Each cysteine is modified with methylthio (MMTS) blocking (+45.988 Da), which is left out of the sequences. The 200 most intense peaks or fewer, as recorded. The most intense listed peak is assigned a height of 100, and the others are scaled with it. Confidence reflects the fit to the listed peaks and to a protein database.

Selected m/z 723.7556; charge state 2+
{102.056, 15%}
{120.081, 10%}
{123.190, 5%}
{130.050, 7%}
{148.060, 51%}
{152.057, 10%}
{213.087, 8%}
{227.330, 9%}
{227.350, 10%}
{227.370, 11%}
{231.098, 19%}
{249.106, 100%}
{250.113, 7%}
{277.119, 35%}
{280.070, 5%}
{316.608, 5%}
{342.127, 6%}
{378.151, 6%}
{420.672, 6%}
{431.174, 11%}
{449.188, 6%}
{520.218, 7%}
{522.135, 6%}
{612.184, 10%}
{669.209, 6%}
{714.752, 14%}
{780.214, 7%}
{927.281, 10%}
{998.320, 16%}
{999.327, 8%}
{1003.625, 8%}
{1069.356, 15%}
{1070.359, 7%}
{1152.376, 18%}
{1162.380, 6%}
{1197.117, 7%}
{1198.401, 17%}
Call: FECGEGEEAAETE
Match probability: 0.99
Other candidates: -
Modified residues: only the fixed ones; Molecular formula: C57H83N13O27S2; Monoisotopic mass: 1445.4963 Da; Precursor error: +0.3 ppm; Explained intensity: 77%; Backbone bonds with an ion: 8 of 12; Source protein: Elongation factor Ts, mitochondrial (TSFM, P43897); Location: 313-325; Order taken from the database: F1-E2, C3-E5
Ions assigned: 102.056: imm(E); 120.081: imm(F); 130.050: y1-H2O+; 148.060: y1+; 231.098: y2-H2O+; 249.106: y2+; 277.119: b2+; 378.151: y3+; 431.174: y4-H2O+; 449.188: y4+; 520.218: y5+; 612.184: b5+; 669.209: b6+; 714.752: p-H2O++; 927.281: b8+; 998.320: b9+; 999.327: b9+ M+1; 1069.356: b10+; 1070.359: b10+ M+1; 1152.376: y11-H2O+; 1198.401: b11+

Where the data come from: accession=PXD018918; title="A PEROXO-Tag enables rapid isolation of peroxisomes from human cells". Biological source: Homo sapiens. The sample: strain: HEK293T; material: whole-cell lysate; extract: none (whole-cell digest); pool: Control-PEROXO and HA-PEROXO cells combined, high pH fractionated. Proteins were digested with trypsin. MS/MS acquired on Q Exactive HF-X.